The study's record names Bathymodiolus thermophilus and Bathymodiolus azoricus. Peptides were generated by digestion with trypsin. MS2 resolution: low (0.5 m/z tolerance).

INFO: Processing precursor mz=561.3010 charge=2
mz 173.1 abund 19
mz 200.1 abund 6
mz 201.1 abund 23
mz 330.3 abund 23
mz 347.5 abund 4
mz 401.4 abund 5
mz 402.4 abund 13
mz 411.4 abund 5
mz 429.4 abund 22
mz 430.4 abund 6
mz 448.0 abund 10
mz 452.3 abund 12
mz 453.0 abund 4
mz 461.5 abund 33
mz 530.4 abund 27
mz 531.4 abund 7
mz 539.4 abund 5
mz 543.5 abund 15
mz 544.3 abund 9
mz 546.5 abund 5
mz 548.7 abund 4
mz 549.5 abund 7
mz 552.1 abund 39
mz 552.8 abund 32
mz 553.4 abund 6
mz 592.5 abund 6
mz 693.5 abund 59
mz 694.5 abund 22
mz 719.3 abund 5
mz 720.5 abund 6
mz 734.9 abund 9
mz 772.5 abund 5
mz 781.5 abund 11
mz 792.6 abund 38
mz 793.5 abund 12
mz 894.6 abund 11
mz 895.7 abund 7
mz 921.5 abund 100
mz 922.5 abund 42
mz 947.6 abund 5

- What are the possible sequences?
  TVEVYQNLR
ID confidence: 99%
Alternative assignments: -

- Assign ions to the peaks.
  a2 = 173.1; b2 = 201.1; b3 = 330.3; y5²⁺ = 347.5; a4 = 401.4; y3 = 402.4; b4-H2O = 411.4; b4 = 429.4; b4 13C = 430.4; y7²⁺ = 461.5; y4 = 530.4; y4 13C = 531.4; parent-H2O²⁺ = 552.1; b5 = 592.5; y5 = 693.5; y5 13C = 694.5; b6 = 720.5; y6 = 792.6; y6 13C = 793.5; y7 = 921.5; y7 13C = 922.5; b8 = 947.6